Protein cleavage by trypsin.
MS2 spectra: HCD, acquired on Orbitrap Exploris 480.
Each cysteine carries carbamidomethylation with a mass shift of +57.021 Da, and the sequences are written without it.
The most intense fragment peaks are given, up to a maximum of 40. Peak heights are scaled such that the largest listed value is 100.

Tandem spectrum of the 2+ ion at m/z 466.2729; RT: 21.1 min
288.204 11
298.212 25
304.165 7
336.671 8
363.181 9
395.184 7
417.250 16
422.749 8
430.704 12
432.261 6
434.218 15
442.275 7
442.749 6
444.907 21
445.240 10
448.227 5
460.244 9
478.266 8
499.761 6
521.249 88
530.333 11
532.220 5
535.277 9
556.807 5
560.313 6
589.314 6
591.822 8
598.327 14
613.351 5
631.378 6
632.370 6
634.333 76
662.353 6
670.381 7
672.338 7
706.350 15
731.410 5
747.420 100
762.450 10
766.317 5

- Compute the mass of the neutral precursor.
  The neutral mass is 930.531 Da, from (m/z − 1.00728) × 2.

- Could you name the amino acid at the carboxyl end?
  Residue: arginine (R).

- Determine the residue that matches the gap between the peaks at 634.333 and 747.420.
  gap=113.087; residue=leucine or isoleucine (L/I); residue mass=113.084

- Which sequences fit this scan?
  AILLSAGMR (almost certain)

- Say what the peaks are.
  {"363.181": "y(3)", "434.218": "y(4)", "521.249": "y(5)", "634.333": "y(6)", "747.420": "y(7)", "298.212": "b(3)"}

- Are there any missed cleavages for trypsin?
  It has none.

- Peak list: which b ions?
  b3.

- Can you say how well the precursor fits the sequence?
  Expected m/z 466.2733; deviation -0.9 ppm.